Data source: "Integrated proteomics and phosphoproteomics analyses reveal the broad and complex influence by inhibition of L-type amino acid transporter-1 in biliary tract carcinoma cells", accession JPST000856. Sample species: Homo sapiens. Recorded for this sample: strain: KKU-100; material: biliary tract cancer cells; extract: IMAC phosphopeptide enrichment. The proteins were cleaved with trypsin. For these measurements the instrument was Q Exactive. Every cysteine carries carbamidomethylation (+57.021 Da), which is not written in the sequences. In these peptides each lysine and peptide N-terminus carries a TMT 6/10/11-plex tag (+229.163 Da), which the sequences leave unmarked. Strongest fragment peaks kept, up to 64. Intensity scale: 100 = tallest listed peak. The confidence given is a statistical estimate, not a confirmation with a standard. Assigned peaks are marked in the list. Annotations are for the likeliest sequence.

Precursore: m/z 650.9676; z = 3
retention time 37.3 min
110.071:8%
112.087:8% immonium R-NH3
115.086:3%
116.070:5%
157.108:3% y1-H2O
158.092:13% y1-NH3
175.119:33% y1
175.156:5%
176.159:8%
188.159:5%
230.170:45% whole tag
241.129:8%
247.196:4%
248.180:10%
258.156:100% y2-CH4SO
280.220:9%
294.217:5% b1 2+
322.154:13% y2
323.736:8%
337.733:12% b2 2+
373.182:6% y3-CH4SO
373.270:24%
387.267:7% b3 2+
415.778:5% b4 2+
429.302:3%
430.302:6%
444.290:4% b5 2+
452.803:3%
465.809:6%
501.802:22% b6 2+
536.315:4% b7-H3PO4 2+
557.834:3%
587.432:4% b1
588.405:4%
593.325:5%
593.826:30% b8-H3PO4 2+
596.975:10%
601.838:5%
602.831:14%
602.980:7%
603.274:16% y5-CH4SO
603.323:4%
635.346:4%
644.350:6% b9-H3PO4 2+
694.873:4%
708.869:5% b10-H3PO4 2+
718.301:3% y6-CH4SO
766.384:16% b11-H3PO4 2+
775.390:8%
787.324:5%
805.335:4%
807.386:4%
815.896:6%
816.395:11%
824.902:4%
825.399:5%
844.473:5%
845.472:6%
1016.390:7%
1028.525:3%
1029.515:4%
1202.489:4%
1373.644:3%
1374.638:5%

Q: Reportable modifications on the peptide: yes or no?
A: Yes. Modification entry: phosphorylation on S7 and oxidation on M12.

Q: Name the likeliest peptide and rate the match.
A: KSVGGDS(+79.97)DTEDM(+15.99)R
How sure: fairly confident, 95%
Close rivals: KSVGGDSDT(+79.97)EDM(+15.99)R (doubtful, 5%)
These differ only in where the modification sits.

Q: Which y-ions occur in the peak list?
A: y1 and y2.

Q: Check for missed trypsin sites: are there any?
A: Cleavage did not occur after K1; the total is 1.

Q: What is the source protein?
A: Protein TASOR (TASOR, Q9UK61), residues 693 to 705.

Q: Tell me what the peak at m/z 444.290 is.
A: You are looking at b5 2+ at m/z 444.290, which corresponds to the first 5 residues (KSVGG), charge 2+.